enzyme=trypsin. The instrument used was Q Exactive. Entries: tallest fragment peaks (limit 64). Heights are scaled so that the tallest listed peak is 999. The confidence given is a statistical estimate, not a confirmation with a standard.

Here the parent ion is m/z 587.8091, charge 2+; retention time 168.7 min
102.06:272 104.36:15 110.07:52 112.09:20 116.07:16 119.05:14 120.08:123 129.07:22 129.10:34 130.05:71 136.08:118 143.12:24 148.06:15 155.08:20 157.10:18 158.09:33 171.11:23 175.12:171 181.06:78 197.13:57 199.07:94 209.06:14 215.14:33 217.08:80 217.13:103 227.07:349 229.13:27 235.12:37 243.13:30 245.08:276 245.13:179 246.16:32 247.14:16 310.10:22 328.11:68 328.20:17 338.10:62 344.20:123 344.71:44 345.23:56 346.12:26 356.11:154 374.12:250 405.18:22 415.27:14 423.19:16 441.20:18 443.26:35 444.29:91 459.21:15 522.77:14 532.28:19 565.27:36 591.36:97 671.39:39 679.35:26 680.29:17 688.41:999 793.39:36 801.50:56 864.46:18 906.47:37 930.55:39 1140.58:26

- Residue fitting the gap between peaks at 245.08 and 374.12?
  The interval measures 129.04 and matches glutamate (E), residue mass 129.04.

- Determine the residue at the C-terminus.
  R (arginine).

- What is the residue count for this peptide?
  Number of residues: 10.

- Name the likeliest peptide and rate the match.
  EDEIPFVVAR [near certain, 99%]

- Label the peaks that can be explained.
  m/z 102.06: a1
m/z 112.09: imm. R-17
m/z 120.08: imm. F
m/z 143.12: internal VA-28
m/z 158.09: y1-17
m/z 171.11: internal VA
m/z 175.12: y1
m/z 215.14: internal EI-28
m/z 217.08: a2
m/z 217.13: internal PF-28
m/z 227.07: b2-18
m/z 229.13: y2-17
m/z 243.13: internal EI
m/z 245.08: b2
m/z 245.13: internal PF
m/z 246.16: y2
m/z 247.14: internal FV
m/z 328.20: y3-17
m/z 344.20: internal PFV
m/z 344.71: y6^2
m/z 345.23: y3
m/z 346.12: a3
m/z 356.11: b3-18
m/z 374.12: b3
m/z 443.26: internal PFVV
m/z 444.29: y4
m/z 591.36: y5
m/z 671.39: y6-17
m/z 688.41: y6
m/z 801.50: y7
m/z 930.55: y8
Apparently also in the isolation window: VGLYTSPHLIDFNER (3+), giving b2 157.10, y4 565.27, y6 793.39, y7 906.47, y9 1140.58